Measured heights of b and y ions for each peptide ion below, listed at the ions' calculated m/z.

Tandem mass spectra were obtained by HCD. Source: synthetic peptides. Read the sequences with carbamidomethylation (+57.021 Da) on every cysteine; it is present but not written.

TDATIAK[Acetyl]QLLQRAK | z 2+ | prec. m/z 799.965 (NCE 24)
147.113 6 y1
217.082 5 b2
288.119 13 b3
374.251 18 y3
389.167 15 b4
502.310 23 y4
549.343 14 y9++
573.288 6 b6
605.885 15 y10++
615.394 26 y5
656.409 16 y11++
691.394 29 b12++
691.928 100 y12++
726.912 13 b13++
728.478 16 y6
749.441 4 y13++
856.536 29 y7
984.536 12 b9
1026.642 28 y8
1097.679 73 y9
1210.763 20 y10
1225.679 4 b11
1381.780 4 b12
1452.817 7 b13

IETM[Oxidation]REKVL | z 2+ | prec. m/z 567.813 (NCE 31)
132.102 19 y1
231.170 21 y2
243.134 56 b2
446.750 27 y7++
452.731 41 b7++
502.266 100 b8++
511.271 30 y8++
776.361 8 b6
892.492 27 y7
904.456 29 b7
1021.535 11 y8

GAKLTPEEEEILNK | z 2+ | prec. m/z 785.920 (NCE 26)
147.113 5 y1
257.161 11 b3
261.156 12 y2
370.245 33 b4
374.240 7 y3
471.293 48 b5
487.324 4 y4
542.761 2 b10++
616.366 3 y5
697.388 1 b7
712.867 2 b13++
721.891 19 y12++
745.409 4 y6
757.409 2 y13++
826.430 1 b8
874.452 2 y7
955.473 2 b9
1003.494 1 y8
1084.516 4 b10
1100.547 100 y9
1197.600 9 b11
1201.595 54 y10
1310.684 7 b12
1314.679 24 y11
1424.727 1 b13

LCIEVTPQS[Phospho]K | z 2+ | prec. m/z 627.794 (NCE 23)
147.113 5 y1
274.122 100 b2
314.111 5 y2
387.206 29 b3
491.236 3 y8++
516.249 19 b4
539.223 41 y4
571.252 23 y9++
615.317 23 b5
640.270 59 y5
716.365 13 b6
739.339 25 y6
868.381 42 y7
981.465 92 y8

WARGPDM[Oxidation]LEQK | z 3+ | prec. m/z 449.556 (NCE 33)
147.113 41 y1
259.153 6 y4++
275.171 33 y2
284.653 1 b5++
342.167 6 b6++
404.214 14 y3
415.684 7 b7++
471.246 4 b4
472.226 4 b8++
517.298 21 y4
536.748 3 b9++
545.271 13 y9++
568.299 6 b5
580.790 100 y10++
600.777 2 b10++
664.333 13 y5
683.326 21 b6
779.360 3 y6
830.361 11 b7
933.435 4 y8
943.445 3 b8
1072.488 1 b9

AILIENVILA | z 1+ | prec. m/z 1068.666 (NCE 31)
185.128 31 b2
203.139 1 y2
298.213 100 b3
316.223 2 y3
411.297 35 b4
540.339 21 b5
654.382 25 b6
753.451 68 b7
866.535 8 b8

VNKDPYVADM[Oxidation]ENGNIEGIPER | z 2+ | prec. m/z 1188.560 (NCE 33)
175.119 13 y1
214.119 5 b2
342.214 4 b3
401.214 100 y3
457.241 69 b4
571.320 35 y5
700.362 19 y6
717.357 14 b6
816.425 23 b7
887.462 5 b8
927.489 4 y8
960.444 14 y17++
984.511 6 y9
1002.489 6 b9
1082.005 5 y19++
1098.554 18 y10
1227.596 5 y11
1374.632 13 y12
1489.659 9 y13
1560.696 18 y14

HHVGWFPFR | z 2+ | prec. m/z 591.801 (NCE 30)
175.119 16 y1
275.125 59 b2
374.194 3 b3
419.240 7 y3
523.272 55 y8++
566.309 8 y4
752.388 3 y5
764.363 3 b6
809.409 68 y6
908.478 100 y7
1045.537 22 y8

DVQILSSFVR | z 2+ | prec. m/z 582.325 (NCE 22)
175.119 8 y1
215.103 30 b2
274.187 6 y2
343.161 100 b3
354.706 4 y6++
421.256 10 y3
456.245 66 b4
475.277 67 y8++
508.288 26 y4
524.811 2 y9++
569.329 28 b5
595.320 87 y5
656.361 8 b6
708.404 96 y6
821.488 59 y7
949.547 22 y8
989.530 2 b9

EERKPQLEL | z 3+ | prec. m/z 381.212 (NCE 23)
132.102 52 y1
259.092 3 b2
261.145 1 y2
384.704 8 b6++
415.194 3 b3
441.246 31 b7++
505.767 100 b8++
543.289 2 b4
768.400 5 b6

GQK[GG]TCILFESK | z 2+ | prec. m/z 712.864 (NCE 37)
147.113 53 y1
186.087 27 b2
234.145 100 y2
363.187 30 y3
428.225 33 b3
510.256 83 y4
623.340 51 y5
736.424 15 y6
896.455 30 y7
997.502 46 y8

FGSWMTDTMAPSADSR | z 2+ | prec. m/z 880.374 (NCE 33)
175.119 9 y1
205.097 13 b2
262.151 90 y2
292.129 17 b3
377.178 7 y3
448.215 4 y4
478.208 6 b4
535.247 5 y5
609.249 3 b5
632.300 100 y6
703.337 51 y7
710.297 1 b6
825.324 1 b7
834.377 29 y8
935.425 45 y9
1050.452 34 y10
1151.500 72 y11
1282.540 35 y12
1468.620 3 y13

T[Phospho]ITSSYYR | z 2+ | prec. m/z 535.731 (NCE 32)
175.119 23 y1
295.105 4 b2
338.182 15 y2
396.153 2 b3
501.246 32 y3
588.278 100 y4
675.310 45 y5
776.357 73 y6
889.441 9 y7

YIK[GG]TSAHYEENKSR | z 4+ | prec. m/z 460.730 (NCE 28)
175.119 2 y1
195.627 2 y3++
252.648 15 y4++
262.151 12 y2
277.155 10 b2
317.169 2 y5++
354.837 8 y8+++
378.516 2 y9+++
381.691 1 y6++
390.246 4 y3
407.527 2 y10+++
441.209 15 y11+++
458.238 3 b7++
463.222 19 y7++
504.289 3 y4
519.293 3 b3
521.922 100 y12+++
531.752 12 y8++
559.617 41 y13+++
567.270 6 y9++
604.291 4 b9++
610.786 18 y10++
633.331 6 y5
661.310 28 y11++
668.812 5 b10++
762.374 5 y6
778.409 2 b6
782.379 6 y12++
925.437 5 y7